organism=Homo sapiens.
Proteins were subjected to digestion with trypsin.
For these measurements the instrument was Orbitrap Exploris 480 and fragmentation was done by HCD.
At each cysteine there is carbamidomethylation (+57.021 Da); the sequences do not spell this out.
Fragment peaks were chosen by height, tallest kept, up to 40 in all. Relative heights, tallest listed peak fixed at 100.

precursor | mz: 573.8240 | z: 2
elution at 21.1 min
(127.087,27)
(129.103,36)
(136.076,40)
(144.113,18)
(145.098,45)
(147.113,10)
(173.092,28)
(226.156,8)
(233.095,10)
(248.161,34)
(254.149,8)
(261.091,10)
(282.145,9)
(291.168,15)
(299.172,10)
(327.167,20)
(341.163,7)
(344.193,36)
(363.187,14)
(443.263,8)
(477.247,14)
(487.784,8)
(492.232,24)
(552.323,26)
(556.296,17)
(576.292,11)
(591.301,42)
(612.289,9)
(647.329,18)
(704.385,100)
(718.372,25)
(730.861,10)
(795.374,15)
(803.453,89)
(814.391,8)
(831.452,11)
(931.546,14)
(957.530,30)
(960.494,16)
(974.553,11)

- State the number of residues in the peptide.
  10 amino acid residues.

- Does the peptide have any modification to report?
  Yes, it bears carbamylation on K3.

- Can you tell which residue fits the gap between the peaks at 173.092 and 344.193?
  gap=171.101; residue=lysine (K) with carbamylation; residue mass=171.101

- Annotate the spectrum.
  129.103,y1-H2O
145.098,a2
147.113,y1
173.092,b2
248.161,y2
327.167,b3-NH3
344.193,b3
363.187,y3
443.263,b4
487.784,y8++
492.232,y4
591.301,y5
704.385,y6
803.453,y7
957.530,y8-NH3
974.553,y8

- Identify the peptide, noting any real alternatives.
  TAK[Carbamyl]VLVEDTK
Assignment confidence: strong, 90%

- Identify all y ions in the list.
  y1, y2, y3, y4, y5, y6, y7 and y8.